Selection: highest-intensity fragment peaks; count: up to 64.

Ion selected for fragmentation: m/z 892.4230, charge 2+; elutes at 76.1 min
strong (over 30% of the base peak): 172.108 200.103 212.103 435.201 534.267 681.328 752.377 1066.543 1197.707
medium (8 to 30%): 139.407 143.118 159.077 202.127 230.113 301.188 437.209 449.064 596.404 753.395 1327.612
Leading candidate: ASAVEMEGASVAFVC(cam)QK
Assignment confidence: 90%
PTMs: carbamidomethylation on C15
Monoisotopic mass: 1782.8281 Da
Precursor mass error: +1.9 ppm
Backbone bonds with an ion: 7 of 16
Observed mass: 1782.831 Da
Order not shown by the fragments: A1-S2, V4-E7, G8-V11, C15-K17
Identified fragments:
* 435.201 = y3
* 534.267 = y4
* 681.328 = y5
* 752.377 = y6
* 1066.543 = y10
* 159.077 = b2
* 230.113 = b3
* 212.103 = b3-H2O

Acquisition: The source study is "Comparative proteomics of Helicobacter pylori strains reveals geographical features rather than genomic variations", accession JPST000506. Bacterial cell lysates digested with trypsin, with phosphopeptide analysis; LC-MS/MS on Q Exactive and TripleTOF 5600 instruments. Sample conditions: organism: Helicobacter pylori. The enzyme used for digestion was trypsin.